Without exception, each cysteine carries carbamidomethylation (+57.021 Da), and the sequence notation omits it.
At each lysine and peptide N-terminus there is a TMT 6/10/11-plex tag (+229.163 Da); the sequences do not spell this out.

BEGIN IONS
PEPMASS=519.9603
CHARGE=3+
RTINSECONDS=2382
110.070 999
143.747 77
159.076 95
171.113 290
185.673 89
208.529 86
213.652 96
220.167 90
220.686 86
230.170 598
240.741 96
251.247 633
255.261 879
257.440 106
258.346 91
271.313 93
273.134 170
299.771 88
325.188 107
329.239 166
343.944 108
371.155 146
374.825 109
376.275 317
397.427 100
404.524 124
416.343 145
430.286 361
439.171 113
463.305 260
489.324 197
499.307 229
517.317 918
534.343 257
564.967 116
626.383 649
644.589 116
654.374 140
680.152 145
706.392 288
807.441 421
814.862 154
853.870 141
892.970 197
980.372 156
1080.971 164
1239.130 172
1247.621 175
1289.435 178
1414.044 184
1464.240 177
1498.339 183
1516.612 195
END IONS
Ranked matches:
#1 VTSHPTGDASK - secure, 99%
Theoretical neutral mass: 1556.8564 Da
Bond coverage: 10 of 10
Protein: Calponin-homology (CH) domain-containing protein (MGAL_10B092334B, A0A8B6CEG0)
Location: 1765-1775
Protein's organism: Mytilus galloprovincialis
Precursor neutral mass: 1556.859 Da
Order not fixed by the main ion series: none
Peak identities: 110.070 = immonium H | 230.170 = whole tag | 325.188 = y4++ | 329.239 = b1 | 371.155 = int(PTGD) | 376.275 = y1 | 430.286 = b2 | 463.305 = y2 | 489.324 = a3 | 499.307 = b3-H2O | 517.317 = b3 | 534.343 = y3 | 626.383 = a4 | 654.374 = b4 | 706.392 = y5 | 807.441 = y6

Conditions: Organism(s): Mytilus galloprovincialis. Experimental condition: run type: fraction series; material: hemocytes; tmt mix: 5 control and 5 Vibrio splendidus infected pools; fraction: high pH fraction 6. The digesting enzyme was trypsin. The mass spectrometer was LTQ Orbitrap Elite.